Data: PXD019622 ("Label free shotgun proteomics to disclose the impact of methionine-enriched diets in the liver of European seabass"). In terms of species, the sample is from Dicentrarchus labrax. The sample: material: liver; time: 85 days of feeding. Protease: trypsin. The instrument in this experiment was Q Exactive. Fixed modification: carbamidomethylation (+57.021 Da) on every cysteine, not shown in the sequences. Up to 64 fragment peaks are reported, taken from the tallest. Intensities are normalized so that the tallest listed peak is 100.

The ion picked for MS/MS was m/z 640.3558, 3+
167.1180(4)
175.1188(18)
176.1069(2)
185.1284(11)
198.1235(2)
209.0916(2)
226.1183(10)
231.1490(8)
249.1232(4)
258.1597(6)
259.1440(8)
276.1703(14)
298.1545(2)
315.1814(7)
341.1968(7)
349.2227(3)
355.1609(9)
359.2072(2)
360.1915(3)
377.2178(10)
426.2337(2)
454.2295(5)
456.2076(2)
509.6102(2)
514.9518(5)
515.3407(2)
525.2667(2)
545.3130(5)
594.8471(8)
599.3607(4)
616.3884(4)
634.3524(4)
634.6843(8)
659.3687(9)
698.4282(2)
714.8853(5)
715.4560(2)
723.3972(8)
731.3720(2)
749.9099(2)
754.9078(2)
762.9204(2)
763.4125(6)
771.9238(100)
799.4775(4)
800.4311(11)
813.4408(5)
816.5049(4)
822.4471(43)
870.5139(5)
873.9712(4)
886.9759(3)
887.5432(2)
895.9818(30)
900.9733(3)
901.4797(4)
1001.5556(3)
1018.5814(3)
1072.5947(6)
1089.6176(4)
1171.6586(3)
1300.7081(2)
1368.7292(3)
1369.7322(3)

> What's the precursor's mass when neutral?
With 1.00728 as the proton mass, (m/z − 1.00728) × 3 = 1918.046 Da.

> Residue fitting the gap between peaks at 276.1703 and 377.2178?
Spacing 101.0475 -> threonine (T), residue mass 101.0477.

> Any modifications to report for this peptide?
None to report.

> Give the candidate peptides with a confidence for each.
KFTPQEVAMATVTALRR
Estimated probability: 99%

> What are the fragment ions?
y1 (175.1188); int AL (185.1284); int PQ-CO (198.1235); int PQ (226.1183); int FT (249.1232); b2-H2O (258.1597); b2-NH3 (259.1440); b2 (276.1703); a3 (349.2227); int PQE (355.1609); b3-H2O (359.2072); b3-NH3 (360.1915); b3 (377.2178); int PQEV (454.2295); int TPQE (456.2076); y14+++ (514.9518); y4 (515.3407); int PQEVA (525.2667); y10++ (545.3130); y11++ (594.8471); y5-NH3 (599.3607); y5 (616.3884); precursor-H2O+++ (634.3524); precursor-NH3+++ (634.6843); y12++ (659.3687); y6-NH3 (698.4282); y13-NH3++ (714.8853); y6 (715.4560); y13++ (723.3972); b6 (731.3720); y14-H2O++ (762.9204); y14-NH3++ (763.4125); y14++ (771.9238); y7-NH3 (799.4775); y15-H2O++ (813.4408); y7 (816.5049); y15++ (822.4471); y8-NH3 (870.5139); y16-H2O++ (886.9759); y8 (887.5432); y16++ (895.9818); b8 (901.4797); y9-NH3 (1001.5556); y9 (1018.5814); y10-NH3 (1072.5947); y10 (1089.6176); y11-NH3 (1171.6586); y12-NH3 (1300.7081)